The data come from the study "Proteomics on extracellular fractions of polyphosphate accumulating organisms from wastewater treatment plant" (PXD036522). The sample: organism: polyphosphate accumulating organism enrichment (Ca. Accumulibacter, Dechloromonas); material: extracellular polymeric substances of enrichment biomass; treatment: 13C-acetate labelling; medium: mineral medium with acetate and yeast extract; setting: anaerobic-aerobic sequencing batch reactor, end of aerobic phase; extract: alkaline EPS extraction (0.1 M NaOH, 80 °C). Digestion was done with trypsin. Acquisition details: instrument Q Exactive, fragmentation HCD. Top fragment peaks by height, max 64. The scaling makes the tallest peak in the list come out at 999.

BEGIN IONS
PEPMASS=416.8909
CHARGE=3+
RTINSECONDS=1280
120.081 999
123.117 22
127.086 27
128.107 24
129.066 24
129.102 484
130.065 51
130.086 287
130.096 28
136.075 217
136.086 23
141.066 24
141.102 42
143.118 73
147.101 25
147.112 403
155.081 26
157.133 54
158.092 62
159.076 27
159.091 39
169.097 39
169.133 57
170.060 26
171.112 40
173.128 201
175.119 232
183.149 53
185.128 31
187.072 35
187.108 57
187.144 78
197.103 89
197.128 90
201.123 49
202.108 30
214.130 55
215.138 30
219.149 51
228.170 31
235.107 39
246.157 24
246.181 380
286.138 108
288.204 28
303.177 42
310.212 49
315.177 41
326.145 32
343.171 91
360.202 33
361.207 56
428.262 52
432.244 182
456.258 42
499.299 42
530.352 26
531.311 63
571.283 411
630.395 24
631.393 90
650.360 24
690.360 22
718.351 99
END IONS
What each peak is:
120.081	F immonium
129.102	y1-H2O
130.086	y1-NH3
143.118	int. VA-CO
147.112	y1
159.076	int. AD-CO
171.112	int. VA
187.072	int. AD
197.103	b2-NH3
214.130	b2
228.170	y2-H2O
246.181	y2
286.138	int. VAD
315.177	a3
326.145	b3-NH3
343.171	b3
361.207	y3
428.262	a4
432.244	y4
456.258	b4
531.311	y5
571.283	b5
690.360	a6
718.351	b6
Best match: GREIDFVADVK, 0.99
Error: -0.1 ppm; Matched intensity: 66%; Backbone bonds with an ion: 9 of 10; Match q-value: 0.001; Order not shown by the fragments: G1-R2